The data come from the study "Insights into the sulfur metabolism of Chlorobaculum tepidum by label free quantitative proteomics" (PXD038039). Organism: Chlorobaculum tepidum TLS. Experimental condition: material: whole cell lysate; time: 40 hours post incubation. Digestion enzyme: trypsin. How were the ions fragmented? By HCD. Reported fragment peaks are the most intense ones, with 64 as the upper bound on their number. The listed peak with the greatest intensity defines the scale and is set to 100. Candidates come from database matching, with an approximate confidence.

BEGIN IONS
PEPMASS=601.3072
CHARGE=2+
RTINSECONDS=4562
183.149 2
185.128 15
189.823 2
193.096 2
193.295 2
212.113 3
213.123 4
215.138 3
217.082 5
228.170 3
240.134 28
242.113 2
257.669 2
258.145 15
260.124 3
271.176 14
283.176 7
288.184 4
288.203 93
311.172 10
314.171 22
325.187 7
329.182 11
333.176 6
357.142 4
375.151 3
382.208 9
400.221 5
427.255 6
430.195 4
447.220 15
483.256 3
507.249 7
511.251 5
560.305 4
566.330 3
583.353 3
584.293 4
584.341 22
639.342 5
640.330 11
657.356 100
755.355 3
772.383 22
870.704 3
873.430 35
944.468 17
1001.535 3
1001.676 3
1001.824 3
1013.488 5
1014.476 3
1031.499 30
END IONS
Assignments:
333.176,y3 +GEK
447.220,y4 +N
560.305,y5 +L
657.356,y6 +P
772.383,y7 +D
873.430,y8 +T
944.468,y9 +A
1031.499,y10 +S
258.145,b3 +GLS
329.182,b4 +A
430.195,y4-NH3
639.342,y6-H2O
640.330,y6-NH3
755.355,y7-NH3
1013.488,y10-H2O
1014.476,y10-NH3
507.249,y10-H2O^2
240.134,b3-H2O
311.172,b4-H2O
217.082,internal TD
242.113,internal SAT-H2O
260.124,internal SAT
325.187,internal PLN
375.151,internal SATD
382.208,internal PLNG
511.251,internal PLNGE
Best candidate: GLSATDPLNGEK, 99%
Mods: none
Monoisotopic mass: 1200.5986 Da
Mass error: +1.0 ppm
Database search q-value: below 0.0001
Order not shown by the fragments: G1-L2, G10-K12